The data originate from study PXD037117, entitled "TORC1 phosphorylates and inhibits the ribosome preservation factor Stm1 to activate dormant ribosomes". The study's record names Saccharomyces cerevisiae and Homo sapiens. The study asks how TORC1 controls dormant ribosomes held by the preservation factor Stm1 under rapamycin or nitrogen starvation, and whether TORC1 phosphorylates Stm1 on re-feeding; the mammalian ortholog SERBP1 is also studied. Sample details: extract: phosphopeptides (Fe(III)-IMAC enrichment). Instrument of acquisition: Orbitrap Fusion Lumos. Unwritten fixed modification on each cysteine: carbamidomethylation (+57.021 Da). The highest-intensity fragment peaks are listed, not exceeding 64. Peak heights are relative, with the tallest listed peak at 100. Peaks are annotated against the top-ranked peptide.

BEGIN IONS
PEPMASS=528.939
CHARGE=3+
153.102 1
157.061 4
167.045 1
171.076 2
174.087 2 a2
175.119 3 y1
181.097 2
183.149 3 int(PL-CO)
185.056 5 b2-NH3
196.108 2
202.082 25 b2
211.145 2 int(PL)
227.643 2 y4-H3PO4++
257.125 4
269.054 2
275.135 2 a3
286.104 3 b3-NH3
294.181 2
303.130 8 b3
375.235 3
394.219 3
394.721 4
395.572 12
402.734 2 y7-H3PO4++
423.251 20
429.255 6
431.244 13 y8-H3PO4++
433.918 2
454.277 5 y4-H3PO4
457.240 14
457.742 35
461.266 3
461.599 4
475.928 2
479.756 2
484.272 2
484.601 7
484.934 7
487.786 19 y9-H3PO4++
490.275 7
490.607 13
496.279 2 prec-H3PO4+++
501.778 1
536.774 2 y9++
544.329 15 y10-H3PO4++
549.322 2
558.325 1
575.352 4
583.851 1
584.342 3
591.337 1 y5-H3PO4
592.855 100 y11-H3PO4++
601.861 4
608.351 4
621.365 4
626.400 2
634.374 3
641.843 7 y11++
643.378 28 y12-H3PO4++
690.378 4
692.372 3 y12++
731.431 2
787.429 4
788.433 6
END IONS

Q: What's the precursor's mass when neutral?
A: In daltons, 1583.795, from (m/z − 1.00728) × 3.

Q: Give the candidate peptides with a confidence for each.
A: SNTPLLGGRHPLS(ph)R
Confidence in the match: 99%